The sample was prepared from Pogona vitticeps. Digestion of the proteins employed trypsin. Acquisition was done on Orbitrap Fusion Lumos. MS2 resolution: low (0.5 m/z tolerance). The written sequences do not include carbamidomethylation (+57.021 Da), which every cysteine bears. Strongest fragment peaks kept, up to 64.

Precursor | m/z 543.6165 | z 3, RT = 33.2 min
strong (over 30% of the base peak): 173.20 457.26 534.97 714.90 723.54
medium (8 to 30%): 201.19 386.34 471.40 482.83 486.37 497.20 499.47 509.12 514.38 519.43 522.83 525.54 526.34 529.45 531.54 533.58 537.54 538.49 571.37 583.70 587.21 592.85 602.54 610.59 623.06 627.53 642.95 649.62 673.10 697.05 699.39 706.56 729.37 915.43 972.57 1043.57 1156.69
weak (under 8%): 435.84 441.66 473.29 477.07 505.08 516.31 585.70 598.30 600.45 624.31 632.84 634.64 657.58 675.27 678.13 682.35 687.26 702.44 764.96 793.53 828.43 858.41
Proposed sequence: TVGSKLQSEQNPGQR (0.99)
Modified residues: none | Calculated mass: 1627.8278 Da | Bonds covered: 9 of 14 | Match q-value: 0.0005 | Protein match: Proline-rich protein 36 isoform X1 (PRR36, A0ABM5FLY8) | Species: Pogona vitticeps | Residues the ladder does not order: T1-V2, G3-S4, P12-R15
Peak identities:
a2: 173.20
b2: 201.19
y4: 457.26
b5: 473.29
y13(3+): 477.07
y5: 571.37
b11(2+): 587.21
y11(2+): 642.95
y6-17: 682.35
y6: 699.39
y13(2+): 714.90
y7: 828.43
y8: 915.43
y9: 1043.57
y10: 1156.69